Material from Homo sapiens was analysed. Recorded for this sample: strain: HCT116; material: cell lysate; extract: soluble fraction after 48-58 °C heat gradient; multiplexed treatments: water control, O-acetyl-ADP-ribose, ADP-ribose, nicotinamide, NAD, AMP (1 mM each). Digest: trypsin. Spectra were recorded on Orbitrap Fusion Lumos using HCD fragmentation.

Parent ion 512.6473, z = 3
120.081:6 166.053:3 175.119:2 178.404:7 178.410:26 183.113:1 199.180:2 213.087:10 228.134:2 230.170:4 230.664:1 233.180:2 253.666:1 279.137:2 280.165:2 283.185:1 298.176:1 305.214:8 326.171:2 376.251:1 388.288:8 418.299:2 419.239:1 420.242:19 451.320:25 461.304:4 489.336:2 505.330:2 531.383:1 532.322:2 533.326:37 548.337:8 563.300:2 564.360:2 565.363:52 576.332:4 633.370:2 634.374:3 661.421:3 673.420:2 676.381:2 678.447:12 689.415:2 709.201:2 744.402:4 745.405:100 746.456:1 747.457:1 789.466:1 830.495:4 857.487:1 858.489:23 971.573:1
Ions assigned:
213.09	internal PD
228.13	internal LN
283.19	y2^2+
305.21	whole tag
326.17	internal LPD
420.24	b1
451.32	y1
505.33	a2
533.33	b2
548.34	y2-NH3
565.36	y2
661.42	y3-NH3
678.45	y3
745.41	b4
830.50	a5
858.49	b5
971.57	b6
Candidate sequences:
1. [+304.2071]-DLPDILNK[+304.2071] - 99%
Mods: a TMTpro tag on the N-terminus and a TMTpro tag on K8; Formula: C57[13C]14H120N12[15N]4O20; Matched intensity: 74%; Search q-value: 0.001; Taxon: Homo sapiens; Observed mass: 1534.920 Da